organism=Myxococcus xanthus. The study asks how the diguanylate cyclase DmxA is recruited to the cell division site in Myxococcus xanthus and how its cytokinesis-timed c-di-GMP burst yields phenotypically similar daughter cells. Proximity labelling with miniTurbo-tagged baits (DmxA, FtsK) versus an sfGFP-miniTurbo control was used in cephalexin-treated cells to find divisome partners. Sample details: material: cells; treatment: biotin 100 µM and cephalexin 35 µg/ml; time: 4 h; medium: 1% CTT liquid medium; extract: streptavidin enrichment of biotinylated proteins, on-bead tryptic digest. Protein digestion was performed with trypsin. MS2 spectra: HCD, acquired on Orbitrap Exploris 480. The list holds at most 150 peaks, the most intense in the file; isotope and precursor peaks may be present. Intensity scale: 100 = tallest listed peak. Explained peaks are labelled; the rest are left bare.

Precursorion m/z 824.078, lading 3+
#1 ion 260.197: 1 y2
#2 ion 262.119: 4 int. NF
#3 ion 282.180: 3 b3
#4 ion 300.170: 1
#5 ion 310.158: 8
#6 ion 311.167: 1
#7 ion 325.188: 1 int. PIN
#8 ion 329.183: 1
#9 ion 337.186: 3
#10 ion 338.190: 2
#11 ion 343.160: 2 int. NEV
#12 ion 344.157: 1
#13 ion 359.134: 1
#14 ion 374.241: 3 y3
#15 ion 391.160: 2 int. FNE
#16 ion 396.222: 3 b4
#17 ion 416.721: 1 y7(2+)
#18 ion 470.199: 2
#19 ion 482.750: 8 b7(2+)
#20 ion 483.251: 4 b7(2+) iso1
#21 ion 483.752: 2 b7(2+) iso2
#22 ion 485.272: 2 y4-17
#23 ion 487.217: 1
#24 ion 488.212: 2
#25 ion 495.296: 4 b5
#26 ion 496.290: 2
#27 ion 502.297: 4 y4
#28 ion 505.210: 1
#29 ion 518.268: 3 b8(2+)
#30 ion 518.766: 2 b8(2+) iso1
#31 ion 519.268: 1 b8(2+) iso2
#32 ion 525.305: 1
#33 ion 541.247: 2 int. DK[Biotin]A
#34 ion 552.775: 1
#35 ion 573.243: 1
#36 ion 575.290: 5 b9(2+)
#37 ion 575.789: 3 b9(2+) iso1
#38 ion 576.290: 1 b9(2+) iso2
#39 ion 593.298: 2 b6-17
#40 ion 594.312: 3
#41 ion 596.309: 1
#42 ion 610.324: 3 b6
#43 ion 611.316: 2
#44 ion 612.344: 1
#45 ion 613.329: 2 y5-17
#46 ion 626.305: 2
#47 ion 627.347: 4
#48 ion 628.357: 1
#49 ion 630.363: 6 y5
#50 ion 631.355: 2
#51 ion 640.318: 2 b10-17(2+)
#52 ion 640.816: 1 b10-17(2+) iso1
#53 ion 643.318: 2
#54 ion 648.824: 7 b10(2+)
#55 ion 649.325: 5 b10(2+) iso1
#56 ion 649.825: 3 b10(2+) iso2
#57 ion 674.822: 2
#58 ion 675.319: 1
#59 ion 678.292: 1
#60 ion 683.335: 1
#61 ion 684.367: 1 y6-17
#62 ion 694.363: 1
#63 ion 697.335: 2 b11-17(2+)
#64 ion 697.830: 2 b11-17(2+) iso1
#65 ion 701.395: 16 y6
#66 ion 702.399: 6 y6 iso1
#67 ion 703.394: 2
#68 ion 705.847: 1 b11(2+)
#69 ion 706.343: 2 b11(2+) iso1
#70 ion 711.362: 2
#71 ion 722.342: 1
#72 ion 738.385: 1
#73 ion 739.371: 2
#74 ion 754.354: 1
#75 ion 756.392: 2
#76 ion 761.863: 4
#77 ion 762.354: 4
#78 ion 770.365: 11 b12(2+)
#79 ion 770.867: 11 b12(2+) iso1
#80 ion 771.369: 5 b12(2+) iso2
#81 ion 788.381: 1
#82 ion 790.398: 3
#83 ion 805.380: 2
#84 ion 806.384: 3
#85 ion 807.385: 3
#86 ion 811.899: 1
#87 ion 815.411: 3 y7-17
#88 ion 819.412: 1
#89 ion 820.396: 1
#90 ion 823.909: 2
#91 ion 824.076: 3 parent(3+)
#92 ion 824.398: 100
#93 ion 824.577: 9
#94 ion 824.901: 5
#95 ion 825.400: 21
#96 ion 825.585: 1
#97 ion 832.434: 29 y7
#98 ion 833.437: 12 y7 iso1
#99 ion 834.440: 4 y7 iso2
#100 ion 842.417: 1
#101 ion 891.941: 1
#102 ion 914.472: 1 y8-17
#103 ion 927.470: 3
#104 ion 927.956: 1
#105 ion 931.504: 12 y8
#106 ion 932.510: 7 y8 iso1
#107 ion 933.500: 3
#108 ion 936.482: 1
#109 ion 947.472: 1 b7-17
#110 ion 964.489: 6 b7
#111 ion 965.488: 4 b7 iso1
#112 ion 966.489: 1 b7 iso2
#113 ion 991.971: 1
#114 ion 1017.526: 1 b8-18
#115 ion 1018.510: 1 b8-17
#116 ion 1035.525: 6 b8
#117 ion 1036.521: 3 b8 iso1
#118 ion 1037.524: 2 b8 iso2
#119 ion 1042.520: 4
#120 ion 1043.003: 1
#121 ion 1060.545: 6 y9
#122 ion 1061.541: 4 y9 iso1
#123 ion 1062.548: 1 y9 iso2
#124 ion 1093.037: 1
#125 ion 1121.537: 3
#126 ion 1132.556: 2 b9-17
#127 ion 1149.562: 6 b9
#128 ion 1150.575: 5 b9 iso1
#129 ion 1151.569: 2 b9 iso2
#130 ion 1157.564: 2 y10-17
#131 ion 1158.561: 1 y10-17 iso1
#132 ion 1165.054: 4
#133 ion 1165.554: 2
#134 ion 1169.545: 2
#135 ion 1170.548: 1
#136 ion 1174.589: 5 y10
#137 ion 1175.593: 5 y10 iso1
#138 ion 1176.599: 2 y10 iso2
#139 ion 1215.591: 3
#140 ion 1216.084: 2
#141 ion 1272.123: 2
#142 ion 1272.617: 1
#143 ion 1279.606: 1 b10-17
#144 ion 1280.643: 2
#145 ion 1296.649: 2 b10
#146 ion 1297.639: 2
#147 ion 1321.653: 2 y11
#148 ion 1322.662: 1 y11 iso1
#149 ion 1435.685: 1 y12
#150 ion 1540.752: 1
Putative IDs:
#1 APINVDK[Biotin]ANFNEVMAQQNLK, 90%
Modified residues: biotinylation on K7
Elemental formula: C107H172N30O33S2
Calculated mass: 2469.2144 Da
Intensity explained: 52%
Cleavages seen: 16 of 19
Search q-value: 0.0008
Species: Myxococcus xanthus
Order not shown by the fragments: A1-I3, L19-K20